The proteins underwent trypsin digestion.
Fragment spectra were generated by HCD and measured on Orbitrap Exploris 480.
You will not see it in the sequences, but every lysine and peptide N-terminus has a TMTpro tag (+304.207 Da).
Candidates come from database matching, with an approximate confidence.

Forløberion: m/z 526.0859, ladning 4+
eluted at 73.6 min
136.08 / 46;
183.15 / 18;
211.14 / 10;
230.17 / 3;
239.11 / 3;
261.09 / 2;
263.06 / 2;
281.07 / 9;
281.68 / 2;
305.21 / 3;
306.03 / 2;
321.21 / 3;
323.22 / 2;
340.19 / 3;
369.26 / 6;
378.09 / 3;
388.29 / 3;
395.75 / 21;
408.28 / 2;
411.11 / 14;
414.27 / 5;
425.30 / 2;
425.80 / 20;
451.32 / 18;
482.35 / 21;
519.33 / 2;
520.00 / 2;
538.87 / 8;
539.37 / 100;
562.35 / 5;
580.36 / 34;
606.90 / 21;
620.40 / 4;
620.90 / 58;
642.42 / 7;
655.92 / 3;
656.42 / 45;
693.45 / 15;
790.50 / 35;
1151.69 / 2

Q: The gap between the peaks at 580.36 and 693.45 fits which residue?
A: They sit 113.09 apart, and that matches leucine or isoleucine (L/I) (residue mass 113.08).

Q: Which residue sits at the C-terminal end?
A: K, lysine.

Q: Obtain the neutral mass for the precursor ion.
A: 2100.314 Da = 4 × (m/z − 1.00728).

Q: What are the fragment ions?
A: [(451.32, "y1"), (580.36, "y2"), (693.45, "y3"), (790.50, "y4"), (395.75, "y4++"), (369.26, "b1++"), (425.80, "b2++"), (482.35, "b3++"), (539.37, "b4++"), (620.90, "b5++"), (656.42, "b6++"), (562.35, "y2-H2O"), (281.68, "y2-H2O++"), (183.15, "internal PL-CO"), (211.14, "internal PL"), (340.19, "internal PLE"), (136.08, "imm Y"), (305.21, "intact tag")]

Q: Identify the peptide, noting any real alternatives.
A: KLLNYAPLEK (confidence 99%)

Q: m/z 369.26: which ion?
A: m/z 369.26 corresponds to b1++, i.e. the first residue (K), charge 2+.